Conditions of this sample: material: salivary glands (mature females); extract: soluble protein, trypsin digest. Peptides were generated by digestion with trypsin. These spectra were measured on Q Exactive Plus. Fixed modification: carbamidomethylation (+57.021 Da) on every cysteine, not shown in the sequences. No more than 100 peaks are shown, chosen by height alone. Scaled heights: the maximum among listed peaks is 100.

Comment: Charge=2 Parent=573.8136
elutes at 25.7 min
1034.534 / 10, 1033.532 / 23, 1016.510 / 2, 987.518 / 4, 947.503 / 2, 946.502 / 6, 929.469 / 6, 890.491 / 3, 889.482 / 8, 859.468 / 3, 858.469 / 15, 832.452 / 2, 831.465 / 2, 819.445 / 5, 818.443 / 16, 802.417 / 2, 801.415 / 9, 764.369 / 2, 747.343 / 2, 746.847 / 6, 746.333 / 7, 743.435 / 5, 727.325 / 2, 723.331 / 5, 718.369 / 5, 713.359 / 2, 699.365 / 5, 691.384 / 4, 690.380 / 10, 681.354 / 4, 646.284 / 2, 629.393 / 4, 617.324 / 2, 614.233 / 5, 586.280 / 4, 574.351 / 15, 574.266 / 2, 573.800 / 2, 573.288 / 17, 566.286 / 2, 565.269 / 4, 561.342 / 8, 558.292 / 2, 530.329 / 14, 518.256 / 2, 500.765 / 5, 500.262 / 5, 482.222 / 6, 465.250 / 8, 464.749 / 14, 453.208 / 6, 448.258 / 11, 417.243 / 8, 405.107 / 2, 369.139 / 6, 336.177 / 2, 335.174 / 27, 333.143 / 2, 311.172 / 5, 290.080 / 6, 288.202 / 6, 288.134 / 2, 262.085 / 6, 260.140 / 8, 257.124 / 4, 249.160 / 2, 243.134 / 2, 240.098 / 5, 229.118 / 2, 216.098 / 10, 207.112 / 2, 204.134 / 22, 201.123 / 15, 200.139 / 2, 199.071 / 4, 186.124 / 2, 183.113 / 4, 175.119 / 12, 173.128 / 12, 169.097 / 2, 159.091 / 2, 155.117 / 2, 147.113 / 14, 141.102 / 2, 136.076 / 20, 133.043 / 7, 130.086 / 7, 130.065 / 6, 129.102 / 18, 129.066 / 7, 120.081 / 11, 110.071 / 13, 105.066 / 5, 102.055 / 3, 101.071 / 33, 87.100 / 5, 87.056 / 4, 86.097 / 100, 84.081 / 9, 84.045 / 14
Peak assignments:
m/z 147.113: y1
m/z 204.134: y2
m/z 335.174: y3
m/z 448.258: y4
m/z 561.342: y5
m/z 690.380: y6
m/z 818.443: y7
m/z 946.502: y8
m/z 1033.532: y9
m/z 201.123: b2
m/z 586.280: b5
m/z 699.365: b6
m/z 129.102: y1-H2O
m/z 130.086: y1-NH3
m/z 186.124: y2-H2O
m/z 801.415: y7-NH3
m/z 929.469: y8-NH3
m/z 464.749: y8-H2O 2+
m/z 1016.510: y9-NH3
m/z 183.113: b2-H2O
m/z 311.172: b3-H2O
m/z 681.354: b6-H2O
m/z 173.128: a2
m/z 216.098: internal SQ
m/z 243.134: internal EL
m/z 257.124: internal QQ
m/z 84.045: immonium E-H2O
m/z 84.081: immonium K-NH3
m/z 86.097: immonium L/I
m/z 101.071: immonium Q
m/z 102.055: immonium E
m/z 87.100: immonium L/I isotope
m/z 336.177: y3 isotope
m/z 465.250: y8-H2O 2+ isotope
m/z 691.384: y6 isotope
m/z 802.417: y7-NH3 isotope
m/z 819.445: y7 isotope
m/z 947.503: y8 isotope
m/z 1034.534: y9 isotope
Candidate: ISQQELIMGK (99%)
Modifications: none; Elemental formula: C49H87N13O16S; Monoisotopic mass: 1145.6114 Da; Explained intensity: 58%; Backbone bonds with an ion: 9 of 9; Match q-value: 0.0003; Observed mass: 1145.613 Da